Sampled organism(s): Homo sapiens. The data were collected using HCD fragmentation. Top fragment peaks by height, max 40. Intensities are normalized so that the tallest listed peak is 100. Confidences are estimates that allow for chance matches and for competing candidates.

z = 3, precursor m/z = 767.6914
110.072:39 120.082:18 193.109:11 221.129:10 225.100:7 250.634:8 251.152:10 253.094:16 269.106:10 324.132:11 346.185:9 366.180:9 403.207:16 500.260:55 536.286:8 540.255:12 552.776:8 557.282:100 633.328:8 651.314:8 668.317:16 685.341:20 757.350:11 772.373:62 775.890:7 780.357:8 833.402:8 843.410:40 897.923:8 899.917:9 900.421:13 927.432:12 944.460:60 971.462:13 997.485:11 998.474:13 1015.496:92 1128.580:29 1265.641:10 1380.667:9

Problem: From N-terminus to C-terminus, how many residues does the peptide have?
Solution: Residues: 25.

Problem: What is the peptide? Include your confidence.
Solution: GGGSTFEDAVDHLATASQGPGGGGR (99%)

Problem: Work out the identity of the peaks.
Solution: 110.072 (imm H) | 120.082 (imm F) | 225.100 (int DH-CO) | 250.634 (y6++) | 251.152 (int HL) | 253.094 (int DH) | 346.185 (y4+) | 366.180 (int DHL) | 403.207 (y5+) | 500.260 (y6+) | 540.255 (y7-NH3+) | 557.282 (y7+) | 633.328 (y14++) | 668.317 (y8-NH3+) | 685.341 (y8+) | 772.373 (y9+) | 775.890 (y17++) | 833.402 (y18++) | 843.410 (y10+) | 897.923 (y19++) | 927.432 (y11-NH3+) | 944.460 (y11+) | 971.462 (y20++) | 997.485 (y12-H2O+) | 998.474 (y12-NH3+) | 1015.496 (y12+) | 1128.580 (y13+) | 1265.641 (y14+) | 1380.667 (y15+)

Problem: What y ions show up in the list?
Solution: y4, y5, y6, y7, y8, y9, y10, y11, y12, y13, y14, y15, y17, y18, y19 and y20.

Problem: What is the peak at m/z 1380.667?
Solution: The ion at m/z 1380.667 is y15+, corresponding to the last 15 residues (DHLATASQGPGGGGR), charge 1+.

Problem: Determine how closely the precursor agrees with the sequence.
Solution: The expected m/z is 767.6879, making the error +4.6 ppm.

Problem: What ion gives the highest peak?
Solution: m/z 557.282 is labelled y7+, which refers to the last 7 residues (GPGGGGR), charge 1+.